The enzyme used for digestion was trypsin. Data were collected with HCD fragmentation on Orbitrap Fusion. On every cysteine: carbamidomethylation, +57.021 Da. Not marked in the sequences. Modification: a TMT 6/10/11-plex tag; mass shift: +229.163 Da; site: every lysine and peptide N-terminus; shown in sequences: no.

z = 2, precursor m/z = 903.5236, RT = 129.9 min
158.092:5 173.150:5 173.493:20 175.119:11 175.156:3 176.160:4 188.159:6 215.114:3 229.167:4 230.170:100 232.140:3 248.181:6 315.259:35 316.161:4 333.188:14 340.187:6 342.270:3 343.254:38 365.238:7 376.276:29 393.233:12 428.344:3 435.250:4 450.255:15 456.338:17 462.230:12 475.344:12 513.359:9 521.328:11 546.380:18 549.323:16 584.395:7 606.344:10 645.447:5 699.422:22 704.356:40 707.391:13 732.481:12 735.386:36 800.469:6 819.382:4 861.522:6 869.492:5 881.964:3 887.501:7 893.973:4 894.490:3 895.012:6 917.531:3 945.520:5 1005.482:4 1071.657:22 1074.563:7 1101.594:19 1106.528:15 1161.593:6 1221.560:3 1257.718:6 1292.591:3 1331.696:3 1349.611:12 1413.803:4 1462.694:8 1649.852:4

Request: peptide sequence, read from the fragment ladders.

The precursor sits at m/z 903.5236 with charge 2+, so the neutral mass is 1805.033 Da.

y series from the C-terminal end, starting value H2O + H+ (19.018):
y1 376.276: +357.258 = K(+229.16)
y2 475.344: +99.068 = V
y3 546.380: +71.036 = A
y4 645.447: +99.067 = V
y5 732.481: +87.034 = S
y6 861.522: +129.041 = E
y8 1071.657: +210.135 = a gap that could be L/I + P
y 1257.718: +186.061 = a gap that could be W, or A + D, or E + G
y 1413.803: +156.085 = a gap that could be R, or G + V
Delta mass, final y ion to intact peptide (MH+): 392.24 = Y with the terminal +229.16

b ions in order from the N-terminus, measured from a proton (1.007):
b1 393.233: +392.226 = Y with the terminal +229.16
b2 450.255: +57.022 = G
b3 549.323: +99.068 = V
b4 606.344: +57.021 = G
b5 735.386: +129.042 = E
b7 945.520: +210.134 = a gap that could be L/I + P
b8 1074.563: +129.043 = E
b9 1161.593: +87.030 = S
b11 1331.696: +170.103 = a gap that could be A + V, or G + L/I
From the last b ion to the whole peptide (MH+, less water): 456.33 = a gap that could be K(+229.16) + V

So far the sequence reads YGVGE{210.134}ESVAVK, with masses in place of the unread parts.

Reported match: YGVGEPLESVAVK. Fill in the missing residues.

210.134: PL, 210.137 by calculation
Total: 1805.034 Da calculated, 1805.033 Da from the precursor.

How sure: confident
What each peak is:
y1: 376.28
y2: 475.34
y3: 546.38
y4: 645.45
y5: 732.48
y6: 861.52
y8: 1071.66
y10: 1257.72
y12: 1413.80
b1: 393.23
b2: 450.26
b3: 549.32
b4: 606.34
b5: 735.39
b7: 945.52
b8: 1074.56
b9: 1161.59
b11: 1331.70
a1: 365.24
a3: 521.33
a5: 707.39
a7: 917.53
p-NH3++: 895.01
int(EPL): 340.19
cleaved tag: 230.17
Probable co-eluting peptide: ILGADTSVDLEETGR/2 at m/z 902.98, with y1 175.12, y2 232.14, y3 333.19, b2 456.34, y4 462.23, b3 513.36, b4 584.40, b5 699.42, y6 704.36, b6 800.47, y7 819.38, b7 887.50, y9 1005.48, b9 1101.59, y10 1106.53, y11 1221.56, y12 1292.59, y13 1349.61, y14 1462.69